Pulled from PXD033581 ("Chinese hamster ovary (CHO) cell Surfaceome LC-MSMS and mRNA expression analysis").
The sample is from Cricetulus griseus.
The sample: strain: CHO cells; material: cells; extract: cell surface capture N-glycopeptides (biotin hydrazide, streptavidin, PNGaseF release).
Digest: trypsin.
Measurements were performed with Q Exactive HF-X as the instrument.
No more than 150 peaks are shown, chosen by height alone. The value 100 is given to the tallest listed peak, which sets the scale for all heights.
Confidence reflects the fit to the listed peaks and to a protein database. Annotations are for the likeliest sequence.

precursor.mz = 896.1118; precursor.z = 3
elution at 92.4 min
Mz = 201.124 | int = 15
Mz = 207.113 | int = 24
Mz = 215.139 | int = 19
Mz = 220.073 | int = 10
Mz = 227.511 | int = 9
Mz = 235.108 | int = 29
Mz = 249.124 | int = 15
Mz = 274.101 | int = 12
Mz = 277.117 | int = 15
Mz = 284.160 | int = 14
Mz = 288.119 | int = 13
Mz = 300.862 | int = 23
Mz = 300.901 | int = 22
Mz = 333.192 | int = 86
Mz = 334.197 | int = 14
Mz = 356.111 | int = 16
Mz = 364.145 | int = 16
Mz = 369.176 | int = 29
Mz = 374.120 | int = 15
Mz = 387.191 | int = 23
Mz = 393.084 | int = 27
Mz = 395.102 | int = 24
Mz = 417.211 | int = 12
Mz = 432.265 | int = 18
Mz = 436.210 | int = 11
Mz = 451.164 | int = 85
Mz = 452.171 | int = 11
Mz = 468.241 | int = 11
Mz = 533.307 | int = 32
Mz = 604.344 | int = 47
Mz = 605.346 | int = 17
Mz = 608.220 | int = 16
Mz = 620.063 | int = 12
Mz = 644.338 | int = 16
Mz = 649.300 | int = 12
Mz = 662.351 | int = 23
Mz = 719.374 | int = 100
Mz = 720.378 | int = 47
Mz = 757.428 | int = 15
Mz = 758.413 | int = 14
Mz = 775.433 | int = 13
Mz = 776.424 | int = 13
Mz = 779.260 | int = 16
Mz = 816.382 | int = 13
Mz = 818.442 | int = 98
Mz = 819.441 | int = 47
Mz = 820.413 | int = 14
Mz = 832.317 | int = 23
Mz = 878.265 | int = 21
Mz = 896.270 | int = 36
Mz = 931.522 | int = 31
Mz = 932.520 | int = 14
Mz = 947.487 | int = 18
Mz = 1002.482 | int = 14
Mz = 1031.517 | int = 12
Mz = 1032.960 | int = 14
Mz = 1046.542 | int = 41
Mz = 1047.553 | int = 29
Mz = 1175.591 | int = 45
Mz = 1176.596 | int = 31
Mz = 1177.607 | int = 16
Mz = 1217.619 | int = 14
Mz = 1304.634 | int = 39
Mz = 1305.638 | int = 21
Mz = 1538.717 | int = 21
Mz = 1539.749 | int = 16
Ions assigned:
- internal TV, 201.12
- internal SF-CO, 207.11
- b2, 215.14
- internal SF, 235.11
- internal FE-CO, 249.12
- internal GDT, 274.10
- internal FE, 277.12
- b3-H2O, 284.16
- internal N[Deamidated]AT, 288.12
- y2, 333.19
- y2 13C, 334.20
- internal EED-H2O, 356.11
- internal EED, 374.12
- y4, 533.31
- y5, 604.34
- y5 13C, 605.35
- b6-H2O, 644.34
- b6, 662.35
- y6, 719.37
- y6 13C, 720.38
- b7-H2O, 757.43
- b7-NH3, 758.41
- b7, 775.43
- y7, 818.44
- y7 13C, 819.44
- y8, 931.52
- y8 13C, 932.52
- b9, 947.49
- y9, 1046.54
- y9 13C, 1047.55
- y10, 1175.59
- y10 13C, 1176.60
- y10 13C2, 1177.61
- y11, 1304.63
- y11 13C, 1305.64
Top candidate: LTSVNFLGDTVSFEEDLVN[Deamidated]ATVWK as its M+1 isotope
P(correct): 0.80
Runners-up: nothing close
Precursor neutral mass: 2685.314 Da (M+1 peak)